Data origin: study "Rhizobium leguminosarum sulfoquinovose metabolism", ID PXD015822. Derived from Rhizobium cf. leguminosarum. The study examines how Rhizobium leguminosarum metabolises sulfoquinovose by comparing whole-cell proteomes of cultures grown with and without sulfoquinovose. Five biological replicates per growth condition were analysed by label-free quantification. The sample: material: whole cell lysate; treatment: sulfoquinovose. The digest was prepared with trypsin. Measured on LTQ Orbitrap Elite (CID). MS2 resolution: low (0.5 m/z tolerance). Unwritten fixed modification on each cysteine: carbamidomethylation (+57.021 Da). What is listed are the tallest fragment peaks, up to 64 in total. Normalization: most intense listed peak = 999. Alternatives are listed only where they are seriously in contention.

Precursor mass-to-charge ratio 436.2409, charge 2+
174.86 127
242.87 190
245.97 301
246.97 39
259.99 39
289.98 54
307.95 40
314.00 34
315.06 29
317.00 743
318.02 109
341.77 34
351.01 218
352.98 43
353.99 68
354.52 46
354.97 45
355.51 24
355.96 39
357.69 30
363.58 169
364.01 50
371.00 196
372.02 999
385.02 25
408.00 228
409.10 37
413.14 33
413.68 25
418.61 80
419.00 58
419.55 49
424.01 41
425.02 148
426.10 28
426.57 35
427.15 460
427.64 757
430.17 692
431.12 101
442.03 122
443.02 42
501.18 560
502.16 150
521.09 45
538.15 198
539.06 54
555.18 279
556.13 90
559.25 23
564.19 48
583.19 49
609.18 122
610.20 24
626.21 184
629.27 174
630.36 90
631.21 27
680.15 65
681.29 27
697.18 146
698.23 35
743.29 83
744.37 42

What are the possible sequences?
GANQALAAR, probability 99%

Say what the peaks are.
174.86 y1, 242.87 b3, 245.97 y2, 317.00 y3, 352.98 b4-18, 353.99 b4-17, 371.00 b4, 372.02 y7(2+), 413.14 y4-17, 424.01 b5-18, 425.02 b5-17, 426.10 b5-17 iso1, 427.15 precursor-18(2+), 430.17 y4, 431.12 y4 iso1, 442.03 b5, 443.02 b5 iso1, 501.18 y5, 502.16 y5 iso1, 538.15 b6-17, 539.06 b6-17 iso1, 555.18 b6, 556.13 b6 iso1, 609.18 b7-17, 610.20 b7-17 iso1, 626.21 b7, 629.27 y6, 630.36 y6 iso1, 680.15 b8-17, 681.29 b8-17 iso1, 697.18 b8, 698.23 b8 iso1, 743.29 y7, 744.37 y7 iso1

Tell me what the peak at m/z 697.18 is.
The signal at m/z 697.18 corresponds to b8, namely the first 8 residues (GANQALAA), charge 1+.

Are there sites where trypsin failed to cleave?
No missed sites.

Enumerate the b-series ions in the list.
b3, b4, b5, b6, b7 and b8.